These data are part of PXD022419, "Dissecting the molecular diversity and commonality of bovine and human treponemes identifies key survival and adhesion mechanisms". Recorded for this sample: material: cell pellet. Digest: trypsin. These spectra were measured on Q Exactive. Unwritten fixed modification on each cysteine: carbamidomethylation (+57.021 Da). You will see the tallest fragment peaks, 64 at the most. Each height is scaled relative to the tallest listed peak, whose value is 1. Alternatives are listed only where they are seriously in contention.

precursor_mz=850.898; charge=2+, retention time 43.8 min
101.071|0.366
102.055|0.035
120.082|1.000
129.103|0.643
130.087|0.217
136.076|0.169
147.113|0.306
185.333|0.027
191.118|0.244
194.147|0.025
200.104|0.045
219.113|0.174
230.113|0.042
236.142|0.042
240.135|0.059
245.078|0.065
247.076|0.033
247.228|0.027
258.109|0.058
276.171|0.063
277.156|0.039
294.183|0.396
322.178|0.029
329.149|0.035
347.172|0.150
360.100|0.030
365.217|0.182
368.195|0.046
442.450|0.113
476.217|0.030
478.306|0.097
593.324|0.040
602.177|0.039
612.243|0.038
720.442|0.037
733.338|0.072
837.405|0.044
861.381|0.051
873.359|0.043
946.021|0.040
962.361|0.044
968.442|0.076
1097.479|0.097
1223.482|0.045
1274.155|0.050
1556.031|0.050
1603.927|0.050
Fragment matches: 120.082 is F immonium, 129.103 is y1-H2O, 294.183 is y2, 101.071 is Q immonium, 147.113 is y1, 191.118 is a2, 130.087 is y1-NH3, 365.217 is y3, 219.113 is b2, 347.172 is b3, 1097.479 is y9, 478.306 is y4, 968.442 is y8, 733.338 is b6, 245.078 is internal DE, 276.171 is y2-H2O, 258.109 is internal QE, 200.104 is internal AQ, 1223.482 is b10, 837.405 is y7, 230.113 is internal QE-CO, 593.324 is y5, 277.156 is y2-NH3, 612.243 is b10++, 329.149 is internal AQE, 102.055 is E immonium, 247.076 is internal MD, 476.217 is b4
Proposed sequence: FAQEKEMDEDLAFK (confidence 99%)
Modified residues: none | Intensity explained: 83% | Cleavages seen: 11 of 13 | Protein match: Transcription termination/antitermination protein NusA (nusA, A0A0B7GWF1) | Position in protein: 12-25 | Order not shown by the fragments: F1-A2, D8-E9